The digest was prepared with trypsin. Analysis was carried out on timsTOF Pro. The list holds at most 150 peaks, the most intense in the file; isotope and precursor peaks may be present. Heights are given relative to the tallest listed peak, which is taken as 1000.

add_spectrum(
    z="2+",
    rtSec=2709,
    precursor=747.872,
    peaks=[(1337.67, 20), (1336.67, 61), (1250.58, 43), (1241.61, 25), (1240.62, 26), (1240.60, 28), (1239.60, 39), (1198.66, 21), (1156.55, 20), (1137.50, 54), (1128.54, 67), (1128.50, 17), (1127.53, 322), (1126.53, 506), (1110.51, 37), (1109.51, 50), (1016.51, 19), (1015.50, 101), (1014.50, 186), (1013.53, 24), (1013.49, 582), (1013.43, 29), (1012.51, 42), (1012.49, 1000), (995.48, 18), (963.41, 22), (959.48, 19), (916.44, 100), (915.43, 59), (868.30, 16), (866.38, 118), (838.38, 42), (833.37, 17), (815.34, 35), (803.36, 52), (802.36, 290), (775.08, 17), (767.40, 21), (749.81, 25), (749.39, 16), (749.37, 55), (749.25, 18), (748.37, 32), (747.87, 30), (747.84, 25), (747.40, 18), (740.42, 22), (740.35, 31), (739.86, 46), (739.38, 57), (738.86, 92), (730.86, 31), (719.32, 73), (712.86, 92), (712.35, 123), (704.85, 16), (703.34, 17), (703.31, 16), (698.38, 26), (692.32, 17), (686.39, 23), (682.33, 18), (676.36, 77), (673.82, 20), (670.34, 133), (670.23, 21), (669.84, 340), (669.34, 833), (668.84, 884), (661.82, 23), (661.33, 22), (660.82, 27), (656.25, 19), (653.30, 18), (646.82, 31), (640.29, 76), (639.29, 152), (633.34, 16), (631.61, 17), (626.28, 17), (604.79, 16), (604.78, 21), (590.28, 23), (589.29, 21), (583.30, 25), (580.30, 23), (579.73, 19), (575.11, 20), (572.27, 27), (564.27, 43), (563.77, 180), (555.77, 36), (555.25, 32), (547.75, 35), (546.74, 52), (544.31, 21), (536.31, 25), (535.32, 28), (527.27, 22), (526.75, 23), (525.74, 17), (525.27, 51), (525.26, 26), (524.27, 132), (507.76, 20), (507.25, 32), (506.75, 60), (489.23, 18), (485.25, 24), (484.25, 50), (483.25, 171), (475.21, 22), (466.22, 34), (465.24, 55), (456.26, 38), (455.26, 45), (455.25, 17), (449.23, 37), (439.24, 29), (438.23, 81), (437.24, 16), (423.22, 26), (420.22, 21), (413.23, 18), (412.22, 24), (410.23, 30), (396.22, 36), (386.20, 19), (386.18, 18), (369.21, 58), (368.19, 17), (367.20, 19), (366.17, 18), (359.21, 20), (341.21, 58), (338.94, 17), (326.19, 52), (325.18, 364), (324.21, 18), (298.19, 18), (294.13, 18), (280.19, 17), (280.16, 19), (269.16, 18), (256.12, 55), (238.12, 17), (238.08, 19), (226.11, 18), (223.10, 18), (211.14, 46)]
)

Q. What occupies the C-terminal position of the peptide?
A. That is lysine (K).

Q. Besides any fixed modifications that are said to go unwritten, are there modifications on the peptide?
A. No.

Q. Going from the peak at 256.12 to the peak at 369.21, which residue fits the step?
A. Subtraction gives 113.09, which matches the residue mass of leucine or isoleucine (L/I) (113.08).

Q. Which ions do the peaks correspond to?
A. 1012.49 = y8, 668.84 = y11++, 669.34 = y11++ isotope, 1013.49 = y8 isotope, 1126.53 = y9, 325.18 = int. PIN, 669.84 = y11++ 2nd isotope, 1127.53 = y9 isotope, 802.36 = y6, 1014.50 = y8 2nd isotope, 563.77 = y9++, 483.25 = b5, 639.29 = y5, 670.34 = y11++ 3rd isotope, 524.27 = y4, 712.35 = y12++, 1015.50 = y8 3rd isotope, 738.86 = p-H2O++, 712.86 = y12++ isotope, 676.36 = b7-NH3, 640.29 = y5 isotope, 719.32 = int. PLYDTE, 1128.54 = y9 2nd isotope, 1336.67 = y11, 506.75 = y8++, 915.43 = y7, 341.21 = a4, 369.21 = b4, 256.12 = b3, 465.24 = b5-H2O, 803.36 = y6 isotope, 326.19 = int. PIN isotope, 525.27 = y4 isotope, 484.25 = b5 isotope, 1109.51 = y9-NH3, 211.14 = int. PI, 455.26 = a5, 564.27 = y9++ isotope, 1239.60 = y10, 1110.51 = y9-NH3 isotope, 466.22 = b5-NH3, 555.25 = y9-NH3++, 747.87 = p++, 535.32 = int. PINPL, 1240.60 = y10 isotope, 698.38 = int. PINPLY, 423.22 = y3, 485.25 = b5 2nd isotope, 412.22 = int. SPIN, 580.30 = b6, 1337.67 = y11 isotope, 489.23 = int. PLYD, 703.34 = y12-H2O++

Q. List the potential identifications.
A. ASPINPLYDTEFK, 0.99

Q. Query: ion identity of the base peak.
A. The peak at m/z 1012.49 is the ion y8, which here means the last 8 residues (PLYDTEFK), charge 1+.

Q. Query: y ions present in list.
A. y3, y4, y5, y6, y7, y8, y9, y10, y11 and y12.

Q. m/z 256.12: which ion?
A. The peak at m/z 256.12 is b3: the first 3 residues (ASP), charge 1+.